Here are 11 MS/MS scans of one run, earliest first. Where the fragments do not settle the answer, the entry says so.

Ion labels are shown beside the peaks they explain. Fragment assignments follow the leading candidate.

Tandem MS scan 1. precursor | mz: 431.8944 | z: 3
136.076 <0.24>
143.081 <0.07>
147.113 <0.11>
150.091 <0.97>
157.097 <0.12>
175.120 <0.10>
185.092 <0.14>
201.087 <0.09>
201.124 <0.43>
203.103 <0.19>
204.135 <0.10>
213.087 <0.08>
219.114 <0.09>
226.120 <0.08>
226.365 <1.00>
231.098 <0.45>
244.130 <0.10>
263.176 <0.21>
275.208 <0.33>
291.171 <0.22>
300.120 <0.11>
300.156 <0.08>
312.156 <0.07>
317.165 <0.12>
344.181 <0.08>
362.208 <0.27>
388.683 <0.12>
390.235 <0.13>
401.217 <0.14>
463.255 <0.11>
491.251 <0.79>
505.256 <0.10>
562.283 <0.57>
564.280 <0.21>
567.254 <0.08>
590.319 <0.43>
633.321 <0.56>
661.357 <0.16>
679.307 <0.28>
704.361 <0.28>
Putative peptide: unidentified

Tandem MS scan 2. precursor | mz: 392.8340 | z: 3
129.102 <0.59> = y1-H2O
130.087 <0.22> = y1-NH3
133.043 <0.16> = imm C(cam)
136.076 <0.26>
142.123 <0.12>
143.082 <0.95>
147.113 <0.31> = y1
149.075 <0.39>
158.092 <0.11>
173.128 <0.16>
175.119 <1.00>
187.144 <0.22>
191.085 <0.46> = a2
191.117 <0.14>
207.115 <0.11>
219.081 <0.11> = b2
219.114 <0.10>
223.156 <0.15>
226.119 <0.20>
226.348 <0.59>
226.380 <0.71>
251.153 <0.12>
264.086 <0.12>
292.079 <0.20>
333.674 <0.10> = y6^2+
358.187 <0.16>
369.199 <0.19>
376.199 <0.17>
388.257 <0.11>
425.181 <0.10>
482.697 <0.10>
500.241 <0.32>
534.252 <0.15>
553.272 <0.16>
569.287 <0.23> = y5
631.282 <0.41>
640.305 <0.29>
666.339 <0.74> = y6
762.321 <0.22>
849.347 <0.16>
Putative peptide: SMMC[Carbamidomethyl]PPGMHK picked at isotope +1 (0.80); other (0.20)

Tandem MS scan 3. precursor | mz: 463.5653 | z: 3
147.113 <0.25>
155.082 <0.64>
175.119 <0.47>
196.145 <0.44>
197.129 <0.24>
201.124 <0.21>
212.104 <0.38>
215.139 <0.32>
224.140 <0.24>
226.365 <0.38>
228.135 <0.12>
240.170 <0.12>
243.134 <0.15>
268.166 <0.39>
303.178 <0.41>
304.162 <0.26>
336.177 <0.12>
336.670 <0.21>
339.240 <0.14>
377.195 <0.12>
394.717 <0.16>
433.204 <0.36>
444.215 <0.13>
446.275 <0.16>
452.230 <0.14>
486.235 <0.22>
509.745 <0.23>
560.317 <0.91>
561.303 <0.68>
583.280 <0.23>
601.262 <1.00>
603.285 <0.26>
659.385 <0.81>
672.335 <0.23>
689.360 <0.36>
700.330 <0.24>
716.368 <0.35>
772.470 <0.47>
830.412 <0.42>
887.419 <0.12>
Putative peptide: unknown

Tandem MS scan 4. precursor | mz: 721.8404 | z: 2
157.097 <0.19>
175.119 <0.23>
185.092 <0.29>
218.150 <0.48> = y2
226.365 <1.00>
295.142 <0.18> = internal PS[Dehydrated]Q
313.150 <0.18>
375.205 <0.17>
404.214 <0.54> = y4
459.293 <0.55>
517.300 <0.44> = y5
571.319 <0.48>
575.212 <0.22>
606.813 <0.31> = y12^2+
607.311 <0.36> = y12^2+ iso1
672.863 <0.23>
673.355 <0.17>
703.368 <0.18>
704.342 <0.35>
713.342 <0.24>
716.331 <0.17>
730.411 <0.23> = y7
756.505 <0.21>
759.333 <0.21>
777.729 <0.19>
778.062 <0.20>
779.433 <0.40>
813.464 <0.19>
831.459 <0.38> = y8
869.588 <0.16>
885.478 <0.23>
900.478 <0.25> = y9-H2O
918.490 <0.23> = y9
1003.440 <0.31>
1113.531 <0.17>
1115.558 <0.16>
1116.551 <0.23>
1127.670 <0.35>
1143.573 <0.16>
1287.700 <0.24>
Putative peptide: DDPS[Dehydrated]QSTNVLGEAK (0.75); DDPSQS[Dehydrated]TNVLGEAK (0.10); other (0.15)
These differ only in where the modification sits.

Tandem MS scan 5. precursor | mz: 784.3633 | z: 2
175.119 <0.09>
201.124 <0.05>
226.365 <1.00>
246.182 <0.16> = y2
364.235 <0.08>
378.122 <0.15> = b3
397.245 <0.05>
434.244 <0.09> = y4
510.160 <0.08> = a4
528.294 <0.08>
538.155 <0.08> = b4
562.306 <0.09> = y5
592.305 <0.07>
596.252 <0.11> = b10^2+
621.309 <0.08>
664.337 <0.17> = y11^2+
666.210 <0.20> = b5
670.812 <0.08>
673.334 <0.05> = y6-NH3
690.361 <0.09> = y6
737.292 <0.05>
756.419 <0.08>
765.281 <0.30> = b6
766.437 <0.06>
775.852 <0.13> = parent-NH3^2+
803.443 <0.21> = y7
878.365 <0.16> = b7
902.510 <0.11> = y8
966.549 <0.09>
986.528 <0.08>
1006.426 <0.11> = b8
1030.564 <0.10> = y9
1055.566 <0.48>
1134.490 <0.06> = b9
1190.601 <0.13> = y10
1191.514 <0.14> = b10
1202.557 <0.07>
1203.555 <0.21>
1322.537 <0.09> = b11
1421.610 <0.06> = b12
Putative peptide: C[Pyro-carbamidomethyl]PHC[Carbamidomethyl]QVLQQGMVK (0.75); other (0.25)

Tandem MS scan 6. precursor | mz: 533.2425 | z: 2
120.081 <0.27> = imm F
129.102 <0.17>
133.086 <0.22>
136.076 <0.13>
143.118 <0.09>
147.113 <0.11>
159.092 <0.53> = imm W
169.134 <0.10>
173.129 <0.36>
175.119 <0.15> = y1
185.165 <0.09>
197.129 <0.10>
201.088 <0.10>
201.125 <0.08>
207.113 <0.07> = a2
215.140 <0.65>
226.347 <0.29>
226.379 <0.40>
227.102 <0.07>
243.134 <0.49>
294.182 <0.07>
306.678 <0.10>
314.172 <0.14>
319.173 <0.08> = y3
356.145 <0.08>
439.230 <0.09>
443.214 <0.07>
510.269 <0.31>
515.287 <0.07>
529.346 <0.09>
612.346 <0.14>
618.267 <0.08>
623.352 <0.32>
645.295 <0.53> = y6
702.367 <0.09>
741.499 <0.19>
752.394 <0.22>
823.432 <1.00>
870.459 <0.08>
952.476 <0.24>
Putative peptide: FSWPNDGSR (0.50); other (0.50)

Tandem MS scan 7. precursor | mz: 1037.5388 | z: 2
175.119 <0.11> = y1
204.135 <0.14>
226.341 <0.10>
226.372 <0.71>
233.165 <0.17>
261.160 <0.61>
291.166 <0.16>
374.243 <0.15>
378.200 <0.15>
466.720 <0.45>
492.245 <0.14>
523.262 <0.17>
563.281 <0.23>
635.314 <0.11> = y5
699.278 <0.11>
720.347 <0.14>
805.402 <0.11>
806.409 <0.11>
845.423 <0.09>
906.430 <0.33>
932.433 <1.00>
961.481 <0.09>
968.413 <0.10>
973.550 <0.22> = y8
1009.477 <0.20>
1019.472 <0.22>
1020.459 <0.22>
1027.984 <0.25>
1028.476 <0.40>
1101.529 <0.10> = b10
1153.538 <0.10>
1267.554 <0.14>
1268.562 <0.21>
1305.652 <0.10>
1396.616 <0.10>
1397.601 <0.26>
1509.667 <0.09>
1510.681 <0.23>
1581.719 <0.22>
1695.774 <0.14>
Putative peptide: PSSSIQQMEIPLKPAYER (0.55); other (0.45)

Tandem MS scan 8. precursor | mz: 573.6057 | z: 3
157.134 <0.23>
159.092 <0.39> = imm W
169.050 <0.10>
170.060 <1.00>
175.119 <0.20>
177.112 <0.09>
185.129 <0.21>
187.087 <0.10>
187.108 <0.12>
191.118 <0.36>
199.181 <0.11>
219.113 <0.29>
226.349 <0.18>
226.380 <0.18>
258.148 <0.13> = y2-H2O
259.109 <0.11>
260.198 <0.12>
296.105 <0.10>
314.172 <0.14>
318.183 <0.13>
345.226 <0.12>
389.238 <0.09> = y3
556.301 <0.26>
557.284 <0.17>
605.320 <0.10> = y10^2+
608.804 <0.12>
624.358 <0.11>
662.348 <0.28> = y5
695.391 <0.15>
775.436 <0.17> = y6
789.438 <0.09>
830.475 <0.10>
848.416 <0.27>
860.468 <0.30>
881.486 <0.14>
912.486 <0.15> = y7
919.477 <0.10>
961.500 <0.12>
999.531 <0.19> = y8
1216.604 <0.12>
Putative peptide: WC[Carbamidomethyl]YQ[Ammonia-loss]VSHLSWLEK (0.75); other (0.25)

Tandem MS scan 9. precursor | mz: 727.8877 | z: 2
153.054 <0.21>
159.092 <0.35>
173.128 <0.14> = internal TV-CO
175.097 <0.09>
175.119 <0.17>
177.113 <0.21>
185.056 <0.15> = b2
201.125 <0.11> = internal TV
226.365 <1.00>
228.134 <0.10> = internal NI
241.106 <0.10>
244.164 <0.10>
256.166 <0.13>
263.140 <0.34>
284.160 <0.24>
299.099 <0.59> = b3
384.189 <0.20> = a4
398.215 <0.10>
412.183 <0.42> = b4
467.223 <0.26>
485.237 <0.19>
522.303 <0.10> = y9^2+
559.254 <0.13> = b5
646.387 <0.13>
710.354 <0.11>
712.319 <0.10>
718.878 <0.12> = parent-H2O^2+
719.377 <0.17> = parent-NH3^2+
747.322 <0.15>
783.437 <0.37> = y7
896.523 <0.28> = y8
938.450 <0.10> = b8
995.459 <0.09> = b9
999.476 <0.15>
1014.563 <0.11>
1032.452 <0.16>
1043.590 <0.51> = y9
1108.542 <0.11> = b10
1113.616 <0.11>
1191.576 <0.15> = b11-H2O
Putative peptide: SN[Ammonia-loss]NIFLHEGLTVK (0.60); SNN[Ammonia-loss]IFLHEGLTVK (0.10); other (0.30)
These differ only in where the modification sits.

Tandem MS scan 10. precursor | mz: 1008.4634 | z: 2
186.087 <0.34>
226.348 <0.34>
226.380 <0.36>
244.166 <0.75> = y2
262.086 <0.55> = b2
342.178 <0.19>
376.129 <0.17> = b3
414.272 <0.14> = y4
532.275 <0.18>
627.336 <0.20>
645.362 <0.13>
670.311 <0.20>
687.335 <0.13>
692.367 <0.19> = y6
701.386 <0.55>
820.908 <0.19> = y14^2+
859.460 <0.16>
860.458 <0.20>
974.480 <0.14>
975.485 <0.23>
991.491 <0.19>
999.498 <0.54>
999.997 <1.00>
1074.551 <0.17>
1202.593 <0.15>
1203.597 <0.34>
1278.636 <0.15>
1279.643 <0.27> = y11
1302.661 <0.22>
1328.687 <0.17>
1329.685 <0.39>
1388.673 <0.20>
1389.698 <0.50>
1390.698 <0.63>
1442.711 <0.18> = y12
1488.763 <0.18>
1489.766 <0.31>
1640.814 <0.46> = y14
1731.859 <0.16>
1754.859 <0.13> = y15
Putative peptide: TC[Carbamidomethyl]NPTYN[Deamidated]EMLVYDGIPK (0.75); other (0.25)

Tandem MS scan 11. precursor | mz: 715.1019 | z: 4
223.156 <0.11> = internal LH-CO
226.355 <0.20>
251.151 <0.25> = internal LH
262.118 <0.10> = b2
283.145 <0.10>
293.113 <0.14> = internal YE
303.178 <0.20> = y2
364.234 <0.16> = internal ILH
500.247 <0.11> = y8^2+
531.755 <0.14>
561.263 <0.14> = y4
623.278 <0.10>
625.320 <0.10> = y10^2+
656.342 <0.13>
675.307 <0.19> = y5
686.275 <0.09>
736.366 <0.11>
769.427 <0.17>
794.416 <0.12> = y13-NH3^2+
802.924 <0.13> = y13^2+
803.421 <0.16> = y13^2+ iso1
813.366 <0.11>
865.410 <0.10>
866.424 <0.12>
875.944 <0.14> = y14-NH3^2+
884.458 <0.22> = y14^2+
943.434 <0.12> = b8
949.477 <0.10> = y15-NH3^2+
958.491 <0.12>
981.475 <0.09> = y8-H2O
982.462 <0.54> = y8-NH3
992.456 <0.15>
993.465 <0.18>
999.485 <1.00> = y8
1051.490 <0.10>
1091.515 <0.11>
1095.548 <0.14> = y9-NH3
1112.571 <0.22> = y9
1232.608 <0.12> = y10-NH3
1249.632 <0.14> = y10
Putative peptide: FNKEQQN[Ammonia-loss]AFYEILHLPNLNEEQR (0.15); FNKEQ[Ammonia-loss]QNAFYEILHLPNLNEEQR (0.10); FNKEQQ[Ammonia-loss]NAFYEILHLPNLNEEQR (0.10); other (0.65)
These differ only in where the modification sits.

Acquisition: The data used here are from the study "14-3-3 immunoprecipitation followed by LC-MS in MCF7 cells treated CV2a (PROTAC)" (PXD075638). The sample under study is from Homo sapiens. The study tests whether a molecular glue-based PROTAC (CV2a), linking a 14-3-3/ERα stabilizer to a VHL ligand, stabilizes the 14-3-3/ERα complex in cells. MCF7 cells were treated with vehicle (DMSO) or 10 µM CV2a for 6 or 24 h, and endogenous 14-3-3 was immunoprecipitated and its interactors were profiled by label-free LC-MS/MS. Sample conditions: strain: MCF7; material: cells; extract: pan-14-3-3 immunoprecipitation. Digestion was done with trypsin. Run on Orbitrap Exploris 480, fragmented with HCD.